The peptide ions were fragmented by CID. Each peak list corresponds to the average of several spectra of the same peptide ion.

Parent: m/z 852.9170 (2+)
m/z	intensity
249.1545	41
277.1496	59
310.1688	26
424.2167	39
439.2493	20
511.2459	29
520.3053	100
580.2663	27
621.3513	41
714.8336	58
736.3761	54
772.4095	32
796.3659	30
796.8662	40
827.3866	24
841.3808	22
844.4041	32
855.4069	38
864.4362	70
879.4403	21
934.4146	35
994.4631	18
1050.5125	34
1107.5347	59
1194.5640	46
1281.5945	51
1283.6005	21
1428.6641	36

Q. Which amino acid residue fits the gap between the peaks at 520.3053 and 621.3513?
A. The spacing comes out at 101.0460. That corresponds to threonine (T), residue mass 101.0477.

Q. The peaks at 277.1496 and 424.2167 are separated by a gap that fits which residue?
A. Delta = 147.0671; match: phenylalanine (F) (residue mass 147.0684).

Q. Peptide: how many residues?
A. Peptide length = 14 residues.

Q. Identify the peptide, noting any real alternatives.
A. IYFSSGWQDTPLYK
Assignment confidence: 0.99

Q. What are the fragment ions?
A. 310.1688 is y2 +YK, 520.3053 is y4 +PL, 621.3513 is y5 +T, 736.3761 is y6 +D, 864.4362 is y7 +Q, 1050.5125 is y8 +W, 1107.5347 is y9 +G, 1194.5640 is y10 +S, 1281.5945 is y11 +S, 1428.6641 is y12 +F, 714.8336 is y12++, 796.3659 is y13++ +Y, 277.1496 is b2 +IY, 424.2167 is b3 +F, 511.2459 is b4 +S, 841.3808 is b7 +SGW, 580.2663 is b5-H2O, 249.1545 is a2, 796.8662 is y13++ iso1

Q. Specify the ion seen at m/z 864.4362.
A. You are looking at y7 at m/z 864.4362, which corresponds to the last 7 residues (QDTPLYK), charge 1+.

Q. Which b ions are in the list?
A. b2, b3, b4 and b7.

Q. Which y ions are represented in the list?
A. y2, y4, y5, y6, y7, y8, y9, y10, y11, y12 and y13.